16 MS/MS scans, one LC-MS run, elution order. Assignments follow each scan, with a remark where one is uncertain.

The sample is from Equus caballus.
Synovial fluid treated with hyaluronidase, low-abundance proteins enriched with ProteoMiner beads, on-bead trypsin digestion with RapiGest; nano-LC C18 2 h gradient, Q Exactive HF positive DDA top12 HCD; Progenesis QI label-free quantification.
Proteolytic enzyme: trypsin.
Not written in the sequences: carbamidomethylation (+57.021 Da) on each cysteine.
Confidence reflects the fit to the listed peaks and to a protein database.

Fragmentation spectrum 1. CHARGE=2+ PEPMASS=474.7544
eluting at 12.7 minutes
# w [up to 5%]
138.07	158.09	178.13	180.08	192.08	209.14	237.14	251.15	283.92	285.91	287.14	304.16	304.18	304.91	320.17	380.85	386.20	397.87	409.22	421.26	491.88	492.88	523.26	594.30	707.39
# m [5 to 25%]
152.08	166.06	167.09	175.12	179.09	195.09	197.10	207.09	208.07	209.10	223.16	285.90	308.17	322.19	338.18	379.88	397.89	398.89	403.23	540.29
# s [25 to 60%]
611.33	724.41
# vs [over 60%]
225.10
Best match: HSLTHTPR
Match confidence: 0.75
Ions assigned: 225.10 (b2), 611.33 (y5), 724.41 (y6), 175.12 (y1), 197.10 (a2), 338.18 (b3), 207.09 (b2-H2O), 320.17 (b3-H2O), 594.30 (y5-NH3), 158.09 (y1-NH3), 707.39 (y6-NH3)

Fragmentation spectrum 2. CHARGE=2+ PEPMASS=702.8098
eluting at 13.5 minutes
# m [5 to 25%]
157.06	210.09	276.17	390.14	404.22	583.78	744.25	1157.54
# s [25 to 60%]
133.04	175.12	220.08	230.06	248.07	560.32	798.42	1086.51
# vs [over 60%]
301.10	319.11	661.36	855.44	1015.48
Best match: CSAACGHTGVQTR
Match confidence: 0.99
Ions assigned: 319.11 (b3), 661.36 (y6), 301.10 (b3-H2O), 855.44 (y8), 1015.48 (y9), 248.07 (b2), 560.32 (y5), 1086.51 (y10), 175.12 (y1), 220.08 (a2), 798.42 (y7), 133.04 (a1), 230.06 (b2-H2O), 390.14 (b4), 1157.54 (y11), 404.22 (y3), 276.17 (y2), 744.25 (b7)

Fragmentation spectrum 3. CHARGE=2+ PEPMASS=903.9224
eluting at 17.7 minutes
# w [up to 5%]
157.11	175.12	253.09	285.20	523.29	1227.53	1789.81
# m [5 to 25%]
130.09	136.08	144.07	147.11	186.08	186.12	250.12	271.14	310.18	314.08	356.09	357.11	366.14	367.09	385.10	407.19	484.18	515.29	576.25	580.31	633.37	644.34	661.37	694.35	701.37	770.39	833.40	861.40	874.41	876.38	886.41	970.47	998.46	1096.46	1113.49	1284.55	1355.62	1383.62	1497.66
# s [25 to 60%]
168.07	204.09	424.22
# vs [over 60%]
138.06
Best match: RKTEWCHDNGVNYK
Match confidence: 0.99
Ions assigned: 424.22 (y3), 310.18 (y2), 1113.49 (b8), 515.29 (b4), 1355.62 (a11), 147.11 (y1), 694.35 (y6), 136.08 (immonium Y), 407.19 (y3-NH3), 701.37 (b5), 998.46 (b7), 271.14 (internal-NGV), 130.09 (y1-NH3), 1497.66 (b12), 1096.46 (b8-NH3), 1284.55 (b10), 861.40 (b6), 833.40 (a6), 1383.62 (b11), 970.47 (a7), 580.31 (y5), 523.29 (y4), 1227.53 (b9), 285.20 (b2)

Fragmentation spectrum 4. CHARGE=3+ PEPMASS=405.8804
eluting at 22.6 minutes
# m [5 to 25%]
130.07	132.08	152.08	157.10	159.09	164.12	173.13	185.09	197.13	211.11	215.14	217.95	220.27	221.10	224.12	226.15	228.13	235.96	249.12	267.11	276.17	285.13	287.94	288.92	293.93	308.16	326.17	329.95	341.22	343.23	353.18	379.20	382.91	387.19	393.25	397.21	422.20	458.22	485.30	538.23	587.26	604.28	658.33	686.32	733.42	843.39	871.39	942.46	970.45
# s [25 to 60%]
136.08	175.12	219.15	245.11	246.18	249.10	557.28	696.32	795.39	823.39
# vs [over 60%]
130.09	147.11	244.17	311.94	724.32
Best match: VWRDEHFVK
Match confidence: 0.99
Ions assigned: 147.11 (y1), 130.09 (y1-NH3), 246.18 (y2), 557.28 (b4), 795.39 (a6), 823.39 (b6), 686.32 (b5), 159.09 (immonium W), 458.22 (internal-WRD), 587.26 (internal-WRDE), 393.25 (y3), 197.13 (y3^2), 658.33 (a5), 942.46 (a7), 538.23 (internal-RDEH), 970.45 (b7)

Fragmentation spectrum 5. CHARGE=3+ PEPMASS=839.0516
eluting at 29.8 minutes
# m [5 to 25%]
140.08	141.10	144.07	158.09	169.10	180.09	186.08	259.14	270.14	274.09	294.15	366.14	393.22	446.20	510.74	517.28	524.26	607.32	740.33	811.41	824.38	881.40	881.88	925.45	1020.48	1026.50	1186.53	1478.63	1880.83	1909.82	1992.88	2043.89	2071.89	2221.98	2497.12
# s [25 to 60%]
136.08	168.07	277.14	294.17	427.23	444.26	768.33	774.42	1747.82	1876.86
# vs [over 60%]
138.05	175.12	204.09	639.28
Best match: HRTEDEIRYECTNGFYPATR
Match confidence: 0.99
Ions assigned: 175.12 (y1), 639.28 (b5), 277.14 (b2-NH3), 768.33 (b6), 444.26 (y4), 136.08 (immonium Y), 427.23 (y4-NH3), 294.17 (b2), 1747.82 (y14), 1876.86 (y15), 811.41 (y7), 2221.98 (y18), 1186.53 (y10), 607.32 (y5), 158.09 (y1-NH3), 925.45 (y8), 524.26 (b4), 1478.63 (y12), 1026.50 (y9), 259.14 (y2-NH3), 169.10 (internal-PA), 270.14 (internal-PAT), 2071.89 (b16), 881.40 (b7), 740.33 (a6), 1020.48 (b8-NH3), 2043.89 (a16), 141.10 (internal-PA-CO), 510.74 (b8-NH3^2)

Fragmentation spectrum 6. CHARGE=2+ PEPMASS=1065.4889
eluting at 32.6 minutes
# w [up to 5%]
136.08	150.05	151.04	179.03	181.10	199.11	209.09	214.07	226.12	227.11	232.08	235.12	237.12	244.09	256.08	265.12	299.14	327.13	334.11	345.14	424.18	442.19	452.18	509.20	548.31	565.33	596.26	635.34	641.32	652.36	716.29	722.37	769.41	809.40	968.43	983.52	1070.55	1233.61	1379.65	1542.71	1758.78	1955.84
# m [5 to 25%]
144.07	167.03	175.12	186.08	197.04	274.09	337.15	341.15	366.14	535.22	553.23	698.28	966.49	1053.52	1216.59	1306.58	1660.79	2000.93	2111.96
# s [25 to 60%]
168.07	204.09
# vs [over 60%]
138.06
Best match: EPQDTYYYSPFSSPHRR
Match confidence: 0.99
Ions assigned: 175.12 (y1), 1660.79 (y13), 2000.93 (y16), 553.23 (b5-H2O), 337.15 (b3-H2O), 966.49 (y8-NH3), 1053.52 (y9-NH3), 1216.59 (y10-NH3), 341.15 (internal-PQD), 327.13 (internal-QDT-H2O), 1379.65 (y11-NH3), 548.31 (y4-NH3), 452.18 (b4-H2O), 136.08 (immonium Y), 209.09 (b2-H2O), 635.34 (y5-NH3), 1542.71 (y12-NH3), 983.52 (y8), 565.33 (y4), 722.37 (y6-NH3), 1070.55 (y9), 716.29 (b6-H2O), 652.36 (y5), 345.14 (internal-QDT), 1955.84 (b16), 442.19 (internal-PQDT), 199.11 (a2), 1758.78 (y14-NH3), 1233.61 (y10)

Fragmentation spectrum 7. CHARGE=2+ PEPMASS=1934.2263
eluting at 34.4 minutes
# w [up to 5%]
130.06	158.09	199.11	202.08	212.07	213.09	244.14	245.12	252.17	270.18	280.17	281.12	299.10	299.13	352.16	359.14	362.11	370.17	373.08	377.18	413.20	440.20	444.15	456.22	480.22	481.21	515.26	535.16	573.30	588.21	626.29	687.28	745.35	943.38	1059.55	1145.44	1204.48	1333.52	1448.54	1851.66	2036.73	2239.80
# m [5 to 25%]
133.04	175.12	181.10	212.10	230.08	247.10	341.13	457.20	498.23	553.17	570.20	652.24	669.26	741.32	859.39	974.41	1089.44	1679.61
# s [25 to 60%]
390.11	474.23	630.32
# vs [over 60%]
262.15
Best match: DNCPTVPNSAQQDSDSDGQGDACDEDDDNDGVPDSR
Match confidence: 0.99
Ions assigned: 262.15 (y2), 474.23 (y4), 630.32 (y6), 390.11 (b3), 133.04 (immonium C(cam)), 859.39 (y8), 341.13 (internal-CPT-H2O), 175.12 (y1), 181.10 (internal-PT-H2O), 230.08 (b2), 457.20 (y4-NH3), 1089.44 (y10), 570.20 (b5-H2O), 498.23 (internal-PNSAQ), 974.41 (y9), 212.10 (internal-PN), 669.26 (b6-H2O), 1679.61 (y15), 1333.52 (y12), 245.12 (y2-NH3), 299.13 (internal-PNS), 745.35 (y7), 373.08 (b3-NH3), 158.09 (y1-NH3), 626.29 (internal-PNSAQQ), 2036.73 (y19), 362.11 (a3), 370.17 (internal-PNSA), 359.14 (internal-CPT), 199.11 (internal-PT), 573.30 (y5), 212.07 (b2-H2O), 1204.48 (y11), 1851.66 (y17), 687.28 (b6), 1448.54 (y13), 213.09 (internal-PD), 281.12 (internal-PNS-H2O), 456.22 (y4-H2O), 202.08 (a2), 377.18 (y3), 588.21 (b5), 244.14 (y2-H2O)

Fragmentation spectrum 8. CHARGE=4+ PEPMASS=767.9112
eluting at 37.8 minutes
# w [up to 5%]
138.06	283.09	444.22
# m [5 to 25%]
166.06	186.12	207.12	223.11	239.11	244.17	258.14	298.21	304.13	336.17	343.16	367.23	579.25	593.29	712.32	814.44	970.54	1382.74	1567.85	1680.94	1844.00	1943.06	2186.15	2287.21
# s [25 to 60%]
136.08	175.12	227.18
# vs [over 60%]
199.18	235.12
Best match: LLASYPHTQDVYIGKPSLDRPIQATER
Match confidence: 0.90
Ions assigned: 199.18 (a2), 235.12 (internal-PH), 136.08 (immonium Y), 227.18 (b2), 175.12 (y1), 1382.74 (y12), 186.12 (internal-GK), 814.44 (y7), 1567.85 (y14), 207.12 (internal-PH-CO), 2287.21 (y20), 579.25 (internal-PHTQD), 2186.15 (y19), 970.54 (y8), 239.11 (internal-HT), 1680.94 (y15), 1943.06 (y17), 1844.00 (y16), 298.21 (b3), 367.23 (b4-H2O), 343.16 (internal-QDV), 336.17 (internal-PHT)

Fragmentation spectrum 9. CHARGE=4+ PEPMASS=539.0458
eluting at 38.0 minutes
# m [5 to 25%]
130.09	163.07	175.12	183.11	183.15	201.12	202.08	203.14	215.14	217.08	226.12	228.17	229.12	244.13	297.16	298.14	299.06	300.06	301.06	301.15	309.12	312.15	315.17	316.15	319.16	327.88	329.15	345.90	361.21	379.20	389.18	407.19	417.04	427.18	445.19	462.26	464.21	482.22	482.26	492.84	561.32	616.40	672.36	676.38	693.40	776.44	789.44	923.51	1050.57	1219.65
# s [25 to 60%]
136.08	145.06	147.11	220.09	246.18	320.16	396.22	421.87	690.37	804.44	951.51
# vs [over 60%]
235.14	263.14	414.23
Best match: ADKVPPPRDLQFVEVTDVK
Match confidence: 0.99
Ions assigned: 414.23 (b4), 246.18 (y2), 690.37 (y6), 396.22 (b4-H2O), 147.11 (y1), 462.26 (y4), 561.32 (y5), 315.17 (b3), 297.16 (b3-H2O), 130.09 (y1-NH3), 445.19 (internal-EVTD), 316.15 (internal-VTD), 361.21 (y3), 672.36 (y6-H2O), 789.44 (y7), 298.14 (b3-NH3), 228.17 (y2-H2O), 676.38 (internal-PPPRDL)

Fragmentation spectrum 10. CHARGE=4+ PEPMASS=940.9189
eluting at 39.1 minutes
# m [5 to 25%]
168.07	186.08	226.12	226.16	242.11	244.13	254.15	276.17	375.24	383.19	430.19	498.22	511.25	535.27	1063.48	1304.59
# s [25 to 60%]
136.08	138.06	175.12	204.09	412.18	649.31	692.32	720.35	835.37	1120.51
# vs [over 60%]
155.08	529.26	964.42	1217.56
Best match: ADDKVYPGEQYTYVM[Oxidation]HASQEQSPGVEDANCVTR
Match confidence: 0.85
Ions assigned: 964.42 (y8), 1217.56 (y11), 155.08 (internal-PG), 529.26 (b5), 692.32 (b6), 835.37 (y7), 720.35 (y6), 1120.51 (y10), 136.08 (immonium Y), 175.12 (y1), 649.31 (y5), 412.18 (b4-H2O), 511.25 (b5-H2O), 276.17 (y2), 430.19 (b4), 1063.48 (y9), 254.15 (internal-PGV), 498.22 (internal-PGVED), 244.13 (internal-DK), 383.19 (internal-PGVE), 242.11 (internal-SPG), 1304.59 (y12), 375.24 (y3), 535.27 (y4)

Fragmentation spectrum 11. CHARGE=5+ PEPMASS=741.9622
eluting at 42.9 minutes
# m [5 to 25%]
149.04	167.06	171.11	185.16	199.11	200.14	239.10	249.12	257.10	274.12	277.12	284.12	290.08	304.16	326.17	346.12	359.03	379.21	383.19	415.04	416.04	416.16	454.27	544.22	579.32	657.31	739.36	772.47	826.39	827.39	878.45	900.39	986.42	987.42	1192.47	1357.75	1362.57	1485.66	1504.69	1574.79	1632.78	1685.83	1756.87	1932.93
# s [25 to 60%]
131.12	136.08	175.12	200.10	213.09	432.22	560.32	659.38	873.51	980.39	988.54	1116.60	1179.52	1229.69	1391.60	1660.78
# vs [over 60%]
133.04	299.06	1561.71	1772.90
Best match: KAPDAGGCVHADPDLGVLCPTGCQLQDTLVKQER
Match confidence: 0.99
Ions assigned: 1772.90 (y15), 1561.71 (b16), 133.04 (immonium C(cam)), 560.32 (y4), 1660.78 (b17), 1179.52 (b12), 1116.60 (y9), 175.12 (y1), 432.22 (y3), 873.51 (y7), 988.54 (y8), 659.38 (y5), 1229.69 (y10), 213.09 (internal-PD), 1391.60 (b14), 383.19 (internal-PDLG), 1574.79 (y13), 171.11 (internal-LG), 199.11 (internal-PT), 772.47 (y6), 1932.93 (y16), 544.22 (internal-PTGCQ), 416.16 (internal-CPTG), 304.16 (y2), 346.12 (internal-GCQ), 274.12 (internal-LC), 200.14 (b2), 1632.78 (a17), 1504.69 (b15), 326.17 (internal-PDL), 284.12 (internal-APD), 1357.75 (y11), 878.45 (y15-NH3^2)

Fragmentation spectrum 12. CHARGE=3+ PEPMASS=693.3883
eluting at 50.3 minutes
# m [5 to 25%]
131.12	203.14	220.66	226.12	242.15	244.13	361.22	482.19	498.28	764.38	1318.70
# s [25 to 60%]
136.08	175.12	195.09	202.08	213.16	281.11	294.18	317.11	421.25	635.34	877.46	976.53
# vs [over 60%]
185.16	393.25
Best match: [Gln->pyro-Glu]-QPLVVLQGNGIVLEHHVSR
Match confidence: 0.90
Ions assigned: 393.25 (a4), 421.25 (b4), 976.53 (y8), 294.18 (a3), 877.46 (y7), 175.12 (y1), 635.34 (y5), 498.28 (y4), 764.38 (y6), 361.22 (y3)

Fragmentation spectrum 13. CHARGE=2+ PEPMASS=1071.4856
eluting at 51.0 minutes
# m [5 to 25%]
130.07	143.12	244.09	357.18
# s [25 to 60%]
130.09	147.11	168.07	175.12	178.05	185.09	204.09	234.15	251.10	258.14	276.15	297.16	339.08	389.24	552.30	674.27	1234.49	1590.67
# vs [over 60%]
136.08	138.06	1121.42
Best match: SARDEDSNMDLLQDYLEK
Match confidence: 0.90
Ions assigned: 136.08 (immonium Y), 1121.42 (b10), 1590.67 (b14), 1234.49 (b11), 674.27 (b6), 130.09 (y1-NH3), 147.11 (y1), 552.30 (y4), 258.14 (y2-H2O), 276.15 (y2), 389.24 (y3), 244.09 (internal-QD), 357.18 (internal-LQD)

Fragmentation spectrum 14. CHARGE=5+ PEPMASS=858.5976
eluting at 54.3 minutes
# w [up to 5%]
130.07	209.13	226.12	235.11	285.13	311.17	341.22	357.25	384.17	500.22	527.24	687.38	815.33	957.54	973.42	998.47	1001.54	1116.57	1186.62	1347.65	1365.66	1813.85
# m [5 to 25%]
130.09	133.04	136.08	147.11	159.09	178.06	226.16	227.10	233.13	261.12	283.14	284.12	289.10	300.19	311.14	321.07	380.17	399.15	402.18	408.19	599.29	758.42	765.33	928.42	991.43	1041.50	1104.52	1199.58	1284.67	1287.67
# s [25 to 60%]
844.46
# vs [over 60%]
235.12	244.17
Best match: HPYFYGPELLFHAEEYKADFTECCPADDKAGCLIPK
Match confidence: 0.90
Ions assigned: 244.17 (y2), 235.12 (b2), 226.16 (y2-H2O), 380.17 (b3-H2O), 147.11 (y1), 136.08 (immonium Y), 261.12 (internal-PY), 233.13 (internal-PY-CO), 283.14 (internal-YF-CO), 402.18 (internal-AGCL), 130.09 (y1-NH3), 133.04 (immonium C(cam)), 284.12 (internal-GPE), 1284.67 (y12), 991.43 (b8), 311.14 (internal-YF), 408.19 (internal-PYF), 765.33 (b6), 289.10 (internal-AGC), 1104.52 (b9), 399.15 (internal-PADD), 321.07 (internal-CC), 758.42 (y7), 1199.58 (b10-H2O), 227.10 (internal-PE), 973.42 (b8-H2O), 527.24 (b4-H2O), 285.13 (internal-FH), 1116.57 (y10), 687.38 (y6), 1001.54 (y9), 357.25 (y3)

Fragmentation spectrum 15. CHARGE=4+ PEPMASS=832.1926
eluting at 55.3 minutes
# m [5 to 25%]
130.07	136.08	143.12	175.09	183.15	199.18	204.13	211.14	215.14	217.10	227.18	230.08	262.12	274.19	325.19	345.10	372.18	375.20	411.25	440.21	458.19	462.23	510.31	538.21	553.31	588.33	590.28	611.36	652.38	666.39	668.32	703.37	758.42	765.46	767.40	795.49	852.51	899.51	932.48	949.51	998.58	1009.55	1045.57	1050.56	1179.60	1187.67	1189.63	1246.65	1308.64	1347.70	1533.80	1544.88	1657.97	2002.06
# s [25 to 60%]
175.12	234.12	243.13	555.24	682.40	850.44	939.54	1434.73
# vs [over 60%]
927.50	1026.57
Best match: NFIGRPLEVPLNDDLVVSTGYSSGLATVHVR
Match confidence: 0.98
Ions assigned: 1026.57 (b9), 927.50 (b8), 234.12 (a2), 555.24 (internal-PLNDD), 243.13 (internal-LE), 682.40 (y6), 1434.73 (y14), 175.12 (y1), 939.54 (y9), 852.51 (y8), 1246.65 (y12), 411.25 (y3), 136.08 (immonium Y), 262.12 (b2), 611.36 (y5), 998.58 (a9), 345.10 (internal-NDD), 215.14 (internal-LE-CO), 183.15 (internal-PL-CO), 440.21 (internal-PLND), 1347.70 (y13), 458.19 (internal-LNDD), 1533.80 (y15), 230.08 (internal-ND), 1189.63 (y11), 325.19 (internal-PLN), 767.40 (y15^2), 211.14 (internal-PL), 899.51 (a8), 668.32 (internal-PLNDDL), 553.31 (b10-H2O^2), 274.19 (y2), 1009.55 (b9-NH3), 375.20 (b3), 510.31 (y4), 795.49 (y7), 588.33 (b5)

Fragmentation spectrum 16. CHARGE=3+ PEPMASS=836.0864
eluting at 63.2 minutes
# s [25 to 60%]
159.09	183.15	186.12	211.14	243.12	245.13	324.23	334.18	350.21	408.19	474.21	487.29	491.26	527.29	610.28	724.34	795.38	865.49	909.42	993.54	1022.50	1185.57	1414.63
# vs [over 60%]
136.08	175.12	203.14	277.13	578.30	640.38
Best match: AALDRLPQQVNDYLNAFSWER
Match confidence: 0.99
Ions assigned: 175.12 (y1), 136.08 (immonium Y), 640.38 (b6), 909.42 (y7), 795.38 (y6), 724.34 (y5), 211.14 (internal-LP), 1022.50 (y8), 865.49 (b8), 993.54 (b9), 1414.63 (y11), 1185.57 (y9), 183.15 (internal-LP-CO), 527.29 (b5), 159.09 (immonium W)